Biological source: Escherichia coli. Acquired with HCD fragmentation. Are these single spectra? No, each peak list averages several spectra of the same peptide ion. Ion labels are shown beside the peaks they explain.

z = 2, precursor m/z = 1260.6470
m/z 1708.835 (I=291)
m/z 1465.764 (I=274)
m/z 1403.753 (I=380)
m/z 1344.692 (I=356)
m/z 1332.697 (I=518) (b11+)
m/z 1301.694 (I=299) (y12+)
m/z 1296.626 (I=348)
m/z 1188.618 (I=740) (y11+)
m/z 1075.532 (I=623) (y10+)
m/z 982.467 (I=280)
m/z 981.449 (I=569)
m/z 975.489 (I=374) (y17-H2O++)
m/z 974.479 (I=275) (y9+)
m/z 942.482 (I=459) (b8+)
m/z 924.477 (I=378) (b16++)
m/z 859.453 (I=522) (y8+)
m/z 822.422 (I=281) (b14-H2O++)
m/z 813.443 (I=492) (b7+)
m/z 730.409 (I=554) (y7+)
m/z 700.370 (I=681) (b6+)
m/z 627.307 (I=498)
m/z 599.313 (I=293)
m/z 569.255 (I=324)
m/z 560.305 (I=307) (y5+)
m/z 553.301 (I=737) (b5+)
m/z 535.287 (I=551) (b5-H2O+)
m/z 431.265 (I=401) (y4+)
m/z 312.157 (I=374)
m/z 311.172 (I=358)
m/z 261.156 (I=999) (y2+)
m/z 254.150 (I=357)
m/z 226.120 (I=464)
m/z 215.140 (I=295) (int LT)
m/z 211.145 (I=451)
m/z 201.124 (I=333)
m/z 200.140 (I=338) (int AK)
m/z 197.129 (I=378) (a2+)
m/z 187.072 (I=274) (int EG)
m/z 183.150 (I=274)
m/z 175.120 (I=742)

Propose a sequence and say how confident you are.
E[Glu->pyro-Glu]LAKEFLENYLLTDEGLEAVNK
Assignment confidence: very strong

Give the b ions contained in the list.
b5, b6, b7, b8, b11 and b16.

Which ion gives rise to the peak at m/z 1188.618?
m/z 1188.618, ion y11+, the last 11 residues (LTDEGLEAVNK), charge 1+.